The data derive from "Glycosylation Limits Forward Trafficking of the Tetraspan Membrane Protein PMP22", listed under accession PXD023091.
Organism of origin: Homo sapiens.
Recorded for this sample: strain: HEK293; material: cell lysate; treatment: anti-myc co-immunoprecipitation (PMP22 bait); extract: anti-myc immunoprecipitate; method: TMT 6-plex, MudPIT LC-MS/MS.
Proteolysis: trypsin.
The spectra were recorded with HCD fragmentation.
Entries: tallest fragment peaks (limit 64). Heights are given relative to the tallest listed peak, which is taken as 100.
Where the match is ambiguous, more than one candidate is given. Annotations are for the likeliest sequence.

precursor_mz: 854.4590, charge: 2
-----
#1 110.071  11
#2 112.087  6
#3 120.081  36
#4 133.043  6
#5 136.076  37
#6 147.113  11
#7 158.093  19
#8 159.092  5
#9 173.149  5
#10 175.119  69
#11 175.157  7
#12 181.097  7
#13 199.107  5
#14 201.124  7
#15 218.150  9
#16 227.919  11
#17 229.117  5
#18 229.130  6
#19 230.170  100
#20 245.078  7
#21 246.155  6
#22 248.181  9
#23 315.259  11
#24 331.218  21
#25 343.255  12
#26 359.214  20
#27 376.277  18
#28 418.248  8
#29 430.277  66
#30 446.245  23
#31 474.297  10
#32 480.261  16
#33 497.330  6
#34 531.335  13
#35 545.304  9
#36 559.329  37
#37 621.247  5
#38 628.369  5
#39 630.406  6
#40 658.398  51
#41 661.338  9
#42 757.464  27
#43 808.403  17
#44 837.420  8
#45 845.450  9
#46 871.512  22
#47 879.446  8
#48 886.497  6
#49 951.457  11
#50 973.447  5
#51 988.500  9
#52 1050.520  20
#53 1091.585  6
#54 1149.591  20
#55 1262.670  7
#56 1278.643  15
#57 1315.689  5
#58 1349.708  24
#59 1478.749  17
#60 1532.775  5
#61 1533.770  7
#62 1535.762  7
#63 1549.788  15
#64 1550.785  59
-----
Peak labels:
ion	m/z
y1	175.12
y2	246.16
y4	430.28
y5	545.30
y8	951.46
y9	1050.52
y10	1149.59
y11	1262.67
y12	1349.71
b1	359.21
b2	446.25
b3	559.33
b4	658.40
b5	757.46
b6	871.51
b9	1278.64
y1-NH3	158.09
y2-NH3	229.13
a1	331.22
a2	418.25
a3	531.34
a4	630.41
p-H2O²⁺	845.45
internal-SL	201.12
internal-DL	229.12
internal-ED	245.08
imm(R-NH3)	112.09
imm(Y)	136.08
intact tag	230.17
Candidate: (tmt)-ESLVVNYEDLAAR
Confidence: 0.99
Could also be: none in contention
Molecular formula: C72[13C]4H123N18[15N]O25
Calculated monoisotopic mass: 1706.9042 Da
Cleavages seen: 10 of 12
Organism: Homo sapiens
Precursor neutral mass: 1706.903 Da
Order not shown by the fragments: Y7-E8, L10-A11